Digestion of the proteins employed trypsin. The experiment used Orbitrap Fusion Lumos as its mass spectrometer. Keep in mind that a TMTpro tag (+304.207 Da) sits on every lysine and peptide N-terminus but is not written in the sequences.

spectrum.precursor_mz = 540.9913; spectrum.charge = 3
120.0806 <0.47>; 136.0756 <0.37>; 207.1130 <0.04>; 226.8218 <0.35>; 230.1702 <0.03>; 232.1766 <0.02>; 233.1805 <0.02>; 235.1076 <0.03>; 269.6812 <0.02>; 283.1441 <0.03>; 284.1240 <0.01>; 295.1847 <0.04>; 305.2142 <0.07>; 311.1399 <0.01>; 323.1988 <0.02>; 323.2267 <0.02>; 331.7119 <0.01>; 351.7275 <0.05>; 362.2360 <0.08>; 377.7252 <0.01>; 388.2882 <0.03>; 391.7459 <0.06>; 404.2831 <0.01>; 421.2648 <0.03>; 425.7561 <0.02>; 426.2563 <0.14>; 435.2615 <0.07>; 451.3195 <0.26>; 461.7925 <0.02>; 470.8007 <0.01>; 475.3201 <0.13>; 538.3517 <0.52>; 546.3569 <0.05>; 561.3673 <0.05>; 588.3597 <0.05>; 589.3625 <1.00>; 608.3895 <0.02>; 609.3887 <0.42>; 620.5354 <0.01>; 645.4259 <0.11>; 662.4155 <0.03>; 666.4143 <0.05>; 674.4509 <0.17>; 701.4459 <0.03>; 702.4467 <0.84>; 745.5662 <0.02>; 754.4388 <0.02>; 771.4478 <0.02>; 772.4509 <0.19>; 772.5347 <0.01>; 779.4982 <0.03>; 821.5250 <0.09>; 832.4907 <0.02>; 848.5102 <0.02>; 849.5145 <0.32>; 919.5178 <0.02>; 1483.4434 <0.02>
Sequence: GLNLFYASK
Chance of being right: 0.99
Formula: C64[13C]14H123N13[15N]4O19
Calculated monoisotopic mass: 1619.9532 Da
Share of listed intensity explained: 78%
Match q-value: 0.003
Source protein: Major outer membrane protein (Bd0427, Q6MQN4)
Precursor neutral mass: 1619.952 Da
Stretches of unproven order: none
Labelled peaks: 120.0806 (imm. F), 136.0756 (imm. Y), 207.1130 (int(YA-CO)), 235.1076 (int(YA)), 269.6812 (y2++), 283.1441 (int(FY-CO)), 305.2142 (tag ion), 311.1399 (int(FY)), 362.2360 (b1), 377.7252 (y4-H2O++), 451.3195 (y1), 475.3201 (b2), 538.3517 (y2), 561.3673 (a3), 589.3625 (b3), 609.3887 (y3), 674.4509 (a4), 702.4467 (b4), 754.4388 (y4-H2O), 772.4509 (y4), 821.5250 (a5), 832.4907 (b5-NH3), 849.5145 (b5), 919.5178 (y5)